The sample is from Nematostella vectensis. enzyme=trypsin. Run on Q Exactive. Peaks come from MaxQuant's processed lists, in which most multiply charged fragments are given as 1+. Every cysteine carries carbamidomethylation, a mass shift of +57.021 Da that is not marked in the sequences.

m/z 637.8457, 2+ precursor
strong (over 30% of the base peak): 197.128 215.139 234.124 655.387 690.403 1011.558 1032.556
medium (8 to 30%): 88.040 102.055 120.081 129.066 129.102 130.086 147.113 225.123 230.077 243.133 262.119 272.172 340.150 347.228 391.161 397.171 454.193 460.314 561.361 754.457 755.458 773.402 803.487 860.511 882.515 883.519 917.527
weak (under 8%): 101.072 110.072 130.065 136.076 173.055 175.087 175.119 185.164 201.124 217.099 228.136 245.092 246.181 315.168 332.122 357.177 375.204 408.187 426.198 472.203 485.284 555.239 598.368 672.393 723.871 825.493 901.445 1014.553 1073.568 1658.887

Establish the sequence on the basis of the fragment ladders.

The uncharged mass of the precursor at m/z 637.8457 (2+) is 1273.677 Da.

y-ion series, C-terminus onward, starting at 19.018 (water plus a proton):
y1 147.113: +128.095 = K
y2 246.181: +99.068 = V
y3 347.228: +101.047 = T
y4 460.314: +113.086 = L/I
y5 561.361: +101.047 = T
y6 690.403: +129.042 = E
y7 803.487: +113.084 = L/I
y8 860.511: +57.024 = G
y9 917.527: +57.016 = G
y10 1032.556: +115.029 = D
Delta (MH+ - last y): 242.13 = perhaps E + L/I, or K + N (order unknown)

b ladder as read from the N-terminus, with a proton (1.007) as the base:
b2 243.133: +242.126 = perhaps E + L/I, or K + N (order unknown)
b? 472.203: +229.070 = perhaps D + N (order unknown)

Putting the steps together: <242.126>DGGLETLTVK. This is not a full sequence. Leu and Ile weigh the same, so both are written L.

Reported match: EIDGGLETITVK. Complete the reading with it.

242.126 = EI (calculated 242.127)
Calculated mass 1273.677 Da; observed 1273.677 Da.

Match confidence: 0.99
Identified fragments:
88.040	Imm-D
102.055	a1
129.102	y1-H2O
130.086	y1-NH3
147.113	y1
173.055	DG internal
201.124	TV internal
215.139	a2
225.123	b2-H2O
228.136	GGL internal
230.077	DGG internal
243.133	b2
246.181	y2
340.150	b3-H2O
347.228	y3
357.177	GGLE internal
397.171	b4-H2O
454.193	b5-H2O
460.314	y4
472.203	b5
561.361	y5
672.393	y6-H2O
690.403	y6
803.487	y7
860.511	y8
917.527	y9
1014.553	y10-H2O
1032.556	y10